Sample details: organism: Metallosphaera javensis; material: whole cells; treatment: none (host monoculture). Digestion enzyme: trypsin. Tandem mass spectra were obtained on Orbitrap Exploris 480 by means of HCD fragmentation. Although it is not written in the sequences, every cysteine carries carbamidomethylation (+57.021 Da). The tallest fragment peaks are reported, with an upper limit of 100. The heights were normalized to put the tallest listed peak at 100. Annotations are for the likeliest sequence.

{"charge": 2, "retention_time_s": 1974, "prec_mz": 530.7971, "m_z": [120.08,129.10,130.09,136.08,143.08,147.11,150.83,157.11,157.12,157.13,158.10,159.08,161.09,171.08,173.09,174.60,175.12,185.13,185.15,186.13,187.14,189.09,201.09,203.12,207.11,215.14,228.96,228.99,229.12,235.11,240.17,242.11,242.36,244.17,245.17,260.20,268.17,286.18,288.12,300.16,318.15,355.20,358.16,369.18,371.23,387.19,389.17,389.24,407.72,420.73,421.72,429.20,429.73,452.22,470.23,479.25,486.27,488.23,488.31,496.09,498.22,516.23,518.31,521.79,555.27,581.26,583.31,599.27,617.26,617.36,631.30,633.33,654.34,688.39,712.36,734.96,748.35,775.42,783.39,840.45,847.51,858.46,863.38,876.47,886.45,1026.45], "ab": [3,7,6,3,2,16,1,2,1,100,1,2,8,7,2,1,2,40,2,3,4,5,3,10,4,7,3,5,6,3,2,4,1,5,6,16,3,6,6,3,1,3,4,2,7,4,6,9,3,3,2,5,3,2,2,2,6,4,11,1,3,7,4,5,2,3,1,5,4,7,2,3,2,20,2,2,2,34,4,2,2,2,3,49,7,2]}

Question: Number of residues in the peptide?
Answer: Its length is 10 residues.

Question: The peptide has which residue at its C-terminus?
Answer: It is lysine (K).

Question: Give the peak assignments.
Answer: {"157.13": "a2", "876.47": "y8", "185.13": "b2", "775.42": "y7", "688.39": "y6", "147.11": "y1", "260.20": "y2", "488.31": "y4", "389.24": "y3", "161.09": "TS-CO internal", "129.10": "y1-H2O", "171.08": "TS-H2O internal", "617.36": "y5", "371.23": "y3-H2O", "215.14": "LT internal", "389.17": "TSAE internal", "288.12": "SAE internal", "486.27": "y9-H2O++", "130.09": "y1-NH3", "286.18": "b3", "229.12": "EV internal", "429.20": "AEVE internal", "189.09": "TS internal", "521.79": "precursor-H2O++", "358.16": "EVE internal", "187.14": "LT-CO internal", "387.19": "SAEV internal", "783.39": "b8-H2O", "300.16": "AEV internal", "429.73": "y8-H2O++", "201.09": "AE internal", "355.20": "b4-H2O", "268.17": "b3-H2O", "654.34": "b7-H2O", "159.08": "SA internal", "858.46": "y8-H2O", "173.09": "AE-CO internal", "555.27": "b6-H2O"}

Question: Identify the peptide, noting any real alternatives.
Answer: ALTSAEVEIK - near certain, 99%

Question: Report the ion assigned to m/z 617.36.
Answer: m/z 617.36 is y5: the last 5 residues (EVEIK), charge 1+.

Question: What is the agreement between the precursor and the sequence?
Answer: theoretical_mz=530.7979; error=-1.5 ppm.

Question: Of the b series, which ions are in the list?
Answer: b2 and b3.

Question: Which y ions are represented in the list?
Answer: y1, y2, y3, y4, y5, y6, y7 and y8.